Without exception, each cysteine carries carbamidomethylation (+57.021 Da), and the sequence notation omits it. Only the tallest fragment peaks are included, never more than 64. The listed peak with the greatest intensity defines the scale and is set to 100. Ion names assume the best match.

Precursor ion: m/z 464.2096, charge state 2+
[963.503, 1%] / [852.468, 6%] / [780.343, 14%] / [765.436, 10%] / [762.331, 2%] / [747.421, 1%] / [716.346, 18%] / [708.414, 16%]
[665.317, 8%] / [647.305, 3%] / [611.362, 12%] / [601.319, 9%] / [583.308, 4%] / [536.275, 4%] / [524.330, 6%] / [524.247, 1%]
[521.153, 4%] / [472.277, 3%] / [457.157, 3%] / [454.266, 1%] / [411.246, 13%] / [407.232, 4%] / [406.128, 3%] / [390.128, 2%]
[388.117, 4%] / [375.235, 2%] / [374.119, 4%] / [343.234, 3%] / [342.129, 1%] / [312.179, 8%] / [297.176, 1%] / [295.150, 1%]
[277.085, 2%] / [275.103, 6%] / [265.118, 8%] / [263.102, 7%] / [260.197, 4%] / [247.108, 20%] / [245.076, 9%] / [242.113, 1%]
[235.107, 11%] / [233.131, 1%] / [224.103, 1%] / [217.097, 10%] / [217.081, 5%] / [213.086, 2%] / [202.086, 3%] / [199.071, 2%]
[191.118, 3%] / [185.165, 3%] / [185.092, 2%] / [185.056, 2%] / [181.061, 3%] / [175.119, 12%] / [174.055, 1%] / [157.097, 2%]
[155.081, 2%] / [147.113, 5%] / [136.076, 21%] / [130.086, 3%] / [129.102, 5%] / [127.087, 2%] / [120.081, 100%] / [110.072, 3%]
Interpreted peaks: 147.113: y(1); 260.197: y(2); 407.232: y(3); 536.275: y(4); 665.317: y(5); 780.343: y(6); 263.102: b(2); 129.102: y(1)-H2O; 130.086: y(1)-NH3; 343.234: y(3)-CH4SO; 472.277: y(4)-CH4SO; 601.319: y(5)-CH4SO; 647.305: y(5)-H2O; 716.346: y(6)-CH4SO; 762.331: y(6)-H2O; 235.107: a(2); 374.119: DEE internal; 388.117: EEM[Oxidation]-H2O internal; 406.128: EEM[Oxidation] internal; 521.153: DEEM[Oxidation] internal; 120.081: immonium F
Match: FDEEM[Oxidation]IK
Reliability: firm, 99%
Formula: C40H62N8O15S | Matched intensity: 50% | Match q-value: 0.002 | Residues the ladder does not order: none

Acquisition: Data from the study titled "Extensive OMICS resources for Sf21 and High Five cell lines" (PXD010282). The study covers Spodoptera frugiperda and Trichoplusia ni. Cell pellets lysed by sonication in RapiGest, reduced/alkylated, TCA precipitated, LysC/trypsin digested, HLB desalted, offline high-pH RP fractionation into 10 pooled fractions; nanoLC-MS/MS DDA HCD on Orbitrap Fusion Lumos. Recorded for this sample: strain: Sf21; material: cells; extract: tryptic peptides, high pH reversed-phase prefractionated; method: MaxQuant Andromeda peak list, HCD FTMS. Digested with trypsin. Charge deconvolution was applied to those fragments whose charge was readable.